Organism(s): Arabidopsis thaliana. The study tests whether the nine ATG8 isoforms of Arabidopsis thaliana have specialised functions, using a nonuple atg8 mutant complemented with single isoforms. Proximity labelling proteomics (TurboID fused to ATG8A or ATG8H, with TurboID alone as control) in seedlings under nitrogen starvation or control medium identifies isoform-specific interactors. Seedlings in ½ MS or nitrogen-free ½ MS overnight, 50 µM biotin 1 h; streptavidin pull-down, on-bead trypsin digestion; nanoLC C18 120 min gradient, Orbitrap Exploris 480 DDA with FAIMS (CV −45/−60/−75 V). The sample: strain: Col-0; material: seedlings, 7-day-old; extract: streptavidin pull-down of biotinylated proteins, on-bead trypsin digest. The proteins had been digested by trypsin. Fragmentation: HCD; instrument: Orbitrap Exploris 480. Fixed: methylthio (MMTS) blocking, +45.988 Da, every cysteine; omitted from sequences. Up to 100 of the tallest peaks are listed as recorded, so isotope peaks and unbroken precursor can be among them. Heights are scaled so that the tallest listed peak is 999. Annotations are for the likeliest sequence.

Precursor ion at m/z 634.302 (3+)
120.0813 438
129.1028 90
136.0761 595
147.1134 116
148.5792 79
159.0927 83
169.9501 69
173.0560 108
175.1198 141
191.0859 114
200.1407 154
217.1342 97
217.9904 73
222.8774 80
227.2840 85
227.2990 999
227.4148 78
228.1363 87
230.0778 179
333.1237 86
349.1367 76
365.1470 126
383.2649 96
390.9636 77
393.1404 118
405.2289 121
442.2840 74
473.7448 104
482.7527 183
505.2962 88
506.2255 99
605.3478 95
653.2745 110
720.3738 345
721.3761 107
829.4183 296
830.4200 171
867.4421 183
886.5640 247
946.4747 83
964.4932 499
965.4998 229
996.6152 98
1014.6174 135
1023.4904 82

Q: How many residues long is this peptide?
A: 17 residues in total.

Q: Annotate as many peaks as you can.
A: {"175.1198": "y1 +R", "405.2289": "y3 +VM", "605.3478": "y5 +TV", "720.3738": "y6 +D", "867.4421": "y7 +F", "964.4932": "y8 +P", "482.7527": "y8²⁺", "173.0560": "b2 +DG", "230.0778": "b3 +G", "393.1404": "b4 +Y", "506.2255": "b5 +L", "473.7448": "y8-H2O²⁺", "365.1470": "a4", "333.1237": "int. SMN", "120.0813": "imm. F", "136.0761": "imm. Y", "721.3761": "y6+i", "965.4998": "y8+i"}

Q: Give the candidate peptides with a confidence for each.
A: DGGYLVSMNPFDTVVMR (high, 99%)

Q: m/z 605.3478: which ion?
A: The identity of the m/z 605.3478 peak is y5: the last 5 residues (TVVMR), charge 1+.

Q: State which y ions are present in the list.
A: y1, y3, y5, y6, y7 and y8.

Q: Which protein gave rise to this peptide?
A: Protein PLASTID MOVEMENT IMPAIRED 1 (PMI1, Q9C8E6), residues 531 to 547; number of other genes with the same peptide: 2.